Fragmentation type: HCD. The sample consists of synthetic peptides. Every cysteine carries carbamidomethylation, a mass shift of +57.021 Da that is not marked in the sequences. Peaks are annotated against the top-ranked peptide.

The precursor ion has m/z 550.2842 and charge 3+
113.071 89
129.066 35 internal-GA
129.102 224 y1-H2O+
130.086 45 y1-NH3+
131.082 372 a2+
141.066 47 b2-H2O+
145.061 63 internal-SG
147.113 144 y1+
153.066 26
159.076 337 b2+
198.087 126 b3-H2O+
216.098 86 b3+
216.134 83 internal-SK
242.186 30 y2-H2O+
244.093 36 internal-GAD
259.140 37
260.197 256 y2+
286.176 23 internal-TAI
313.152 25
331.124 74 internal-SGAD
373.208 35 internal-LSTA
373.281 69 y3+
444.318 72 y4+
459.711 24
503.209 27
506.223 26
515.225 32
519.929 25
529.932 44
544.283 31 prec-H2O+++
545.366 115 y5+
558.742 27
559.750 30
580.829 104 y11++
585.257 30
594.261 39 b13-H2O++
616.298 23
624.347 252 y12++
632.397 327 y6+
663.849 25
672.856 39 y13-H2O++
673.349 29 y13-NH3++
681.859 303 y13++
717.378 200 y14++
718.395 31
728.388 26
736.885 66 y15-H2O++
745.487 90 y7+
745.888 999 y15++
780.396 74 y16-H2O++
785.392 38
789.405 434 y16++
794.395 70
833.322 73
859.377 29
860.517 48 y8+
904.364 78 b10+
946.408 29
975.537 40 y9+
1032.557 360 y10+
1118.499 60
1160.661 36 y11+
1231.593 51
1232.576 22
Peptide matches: {"ASGADSKGDDLSTAILK": "99%"}
Modifications: none | Chemical formula: C68H117N19O28 | Precursor mass error: -0.5 ppm | Share of listed intensity explained: 86% | Backbone bonds with an ion: 16 of 16 | Observed mass: 1647.831 Da | Order not fixed by the main ion series: none